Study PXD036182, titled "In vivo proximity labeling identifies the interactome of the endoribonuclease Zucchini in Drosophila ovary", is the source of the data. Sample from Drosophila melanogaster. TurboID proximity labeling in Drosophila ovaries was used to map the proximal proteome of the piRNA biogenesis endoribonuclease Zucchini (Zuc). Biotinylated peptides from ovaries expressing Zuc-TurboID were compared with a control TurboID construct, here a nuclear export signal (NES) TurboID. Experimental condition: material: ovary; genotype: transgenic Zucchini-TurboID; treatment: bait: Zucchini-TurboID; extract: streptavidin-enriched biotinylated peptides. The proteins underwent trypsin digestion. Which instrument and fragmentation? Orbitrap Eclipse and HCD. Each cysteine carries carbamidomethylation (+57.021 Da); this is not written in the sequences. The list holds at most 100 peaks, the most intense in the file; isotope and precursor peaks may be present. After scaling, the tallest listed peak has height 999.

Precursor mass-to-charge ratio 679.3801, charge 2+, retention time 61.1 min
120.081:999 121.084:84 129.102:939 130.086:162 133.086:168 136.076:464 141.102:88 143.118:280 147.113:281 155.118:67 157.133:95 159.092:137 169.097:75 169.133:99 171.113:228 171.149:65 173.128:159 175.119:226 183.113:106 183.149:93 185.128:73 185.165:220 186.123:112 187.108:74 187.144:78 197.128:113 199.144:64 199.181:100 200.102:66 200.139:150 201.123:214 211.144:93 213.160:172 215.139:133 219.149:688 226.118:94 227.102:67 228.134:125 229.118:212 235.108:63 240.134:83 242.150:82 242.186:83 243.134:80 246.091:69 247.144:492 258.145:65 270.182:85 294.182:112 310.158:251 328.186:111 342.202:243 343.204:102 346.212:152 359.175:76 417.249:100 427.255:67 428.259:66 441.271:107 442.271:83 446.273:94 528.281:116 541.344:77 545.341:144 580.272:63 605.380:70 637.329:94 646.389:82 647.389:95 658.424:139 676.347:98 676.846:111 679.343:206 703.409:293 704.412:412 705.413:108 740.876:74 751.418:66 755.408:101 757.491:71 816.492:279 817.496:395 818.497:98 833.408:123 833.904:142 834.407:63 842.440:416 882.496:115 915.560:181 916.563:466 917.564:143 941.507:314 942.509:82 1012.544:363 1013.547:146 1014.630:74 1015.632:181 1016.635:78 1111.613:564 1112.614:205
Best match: FVVAVSNLSFFK
Probability: 99%
Monoisotopic mass: 1356.7442 Da
Precursor error: +1.1 ppm
Backbone bonds with an ion: 8 of 11
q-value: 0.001
Source protein: AT30094p (Dmel\CG31717, Q8T8T9)
Position in protein: 22-33
Species: Drosophila melanogaster
Neutral mass: 1356.746 Da
Peptide ends: one end was not made by the enzyme
Residues the ladder does not order: F1-V2, N7-L8, S9-F10
Marked peaks:
120.081,immonium F
129.102,y1-H2O+
219.149,a2+
1111.613,y10+
247.144,b2+
842.440,y7+
1012.544,y9+
941.507,y8+
147.113,y1+
1112.614,y10+ M+1
130.086,y1-NH3+
346.212,b3+
1013.547,y9+ M+1
528.281,y4+
294.182,y2+
755.408,y6+
417.249,b4+
270.182,int. VVA
121.084,immonium F M+1
240.134,int. AVS-H2O
942.509,y8+ M+1
258.145,int. AVS